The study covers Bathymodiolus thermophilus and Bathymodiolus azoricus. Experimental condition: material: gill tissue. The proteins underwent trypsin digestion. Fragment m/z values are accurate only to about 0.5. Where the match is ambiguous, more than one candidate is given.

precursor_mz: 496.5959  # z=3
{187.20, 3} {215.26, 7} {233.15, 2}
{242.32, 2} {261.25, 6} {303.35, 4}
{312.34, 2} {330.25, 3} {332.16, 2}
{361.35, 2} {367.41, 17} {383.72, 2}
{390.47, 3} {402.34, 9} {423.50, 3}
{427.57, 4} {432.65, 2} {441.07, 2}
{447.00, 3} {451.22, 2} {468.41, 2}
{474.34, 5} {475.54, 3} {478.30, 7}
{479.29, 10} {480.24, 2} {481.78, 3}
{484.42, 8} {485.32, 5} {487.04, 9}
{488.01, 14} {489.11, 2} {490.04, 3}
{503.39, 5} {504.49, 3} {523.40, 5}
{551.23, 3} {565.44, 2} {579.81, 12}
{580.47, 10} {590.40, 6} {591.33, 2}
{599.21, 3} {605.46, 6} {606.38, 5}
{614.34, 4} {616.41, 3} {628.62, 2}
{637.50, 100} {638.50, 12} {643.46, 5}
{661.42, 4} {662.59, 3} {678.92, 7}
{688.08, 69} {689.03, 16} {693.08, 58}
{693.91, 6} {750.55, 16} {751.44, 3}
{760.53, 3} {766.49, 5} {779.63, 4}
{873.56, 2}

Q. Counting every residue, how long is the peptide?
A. 12 residues in total.

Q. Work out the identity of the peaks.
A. y2 +NK (261.25) | y4 +LE (503.39) | y5 +L (616.41) | y6 +Y (779.63) | y8++ +HE (523.40) | y9++ +I (579.81) | y10++ +D (637.50) | y11++ +T (688.08) | b2 +LT (215.26) | b3 +D (330.25) | b5 +IH (580.47) | b8-H2O++ (484.42)

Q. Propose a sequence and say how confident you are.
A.
- LTDIHEYLLENK (almost certain)

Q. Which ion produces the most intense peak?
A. Peak at m/z 637.50, assigned y10++: the last 10 residues (DIHEYLLENK), charge 2+.

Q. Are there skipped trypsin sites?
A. No missed sites.